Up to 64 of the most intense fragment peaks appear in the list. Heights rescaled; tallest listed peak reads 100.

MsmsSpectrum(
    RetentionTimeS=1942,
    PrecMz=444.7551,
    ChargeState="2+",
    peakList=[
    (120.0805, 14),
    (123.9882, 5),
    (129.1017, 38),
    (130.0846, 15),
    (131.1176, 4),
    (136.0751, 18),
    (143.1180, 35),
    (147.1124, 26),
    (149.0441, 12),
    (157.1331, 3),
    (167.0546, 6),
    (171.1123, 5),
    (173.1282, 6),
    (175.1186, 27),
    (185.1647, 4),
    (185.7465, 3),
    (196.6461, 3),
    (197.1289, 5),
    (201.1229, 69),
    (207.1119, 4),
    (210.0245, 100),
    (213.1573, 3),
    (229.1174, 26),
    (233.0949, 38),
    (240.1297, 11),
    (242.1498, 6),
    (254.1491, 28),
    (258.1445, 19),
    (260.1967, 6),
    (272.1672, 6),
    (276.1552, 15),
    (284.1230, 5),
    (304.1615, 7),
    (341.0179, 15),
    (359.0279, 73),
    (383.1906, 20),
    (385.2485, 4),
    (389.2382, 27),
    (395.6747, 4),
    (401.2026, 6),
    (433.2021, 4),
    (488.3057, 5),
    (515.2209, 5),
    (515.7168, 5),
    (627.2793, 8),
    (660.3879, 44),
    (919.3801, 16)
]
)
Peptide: VEATVIEK, probability 99%
Mods: none
Chemical formula: C39H69N9O14
Explained intensity: 38%
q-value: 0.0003
Protein: Large ribosomal subunit protein bL21m (Mrpl21, Q9D1N9)
Protein positions: 160-167
Marked peaks:
a2	201.1229
y6	660.3879
y1-H2O	129.1017
y3	389.2382
b2	229.1174
y1	147.1124
b4-H2O	383.1906
y2-H2O	258.1445
y2	276.1552
y1-NH3	130.0846
b4	401.2026
y4	488.3057

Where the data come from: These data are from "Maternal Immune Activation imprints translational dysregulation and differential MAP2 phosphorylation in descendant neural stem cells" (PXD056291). Source organism: Mus musculus. Conditions of this sample: material: neural stem cell line from fetal forebrain. The protease here was trypsin. The spectra were recorded on Q Exactive.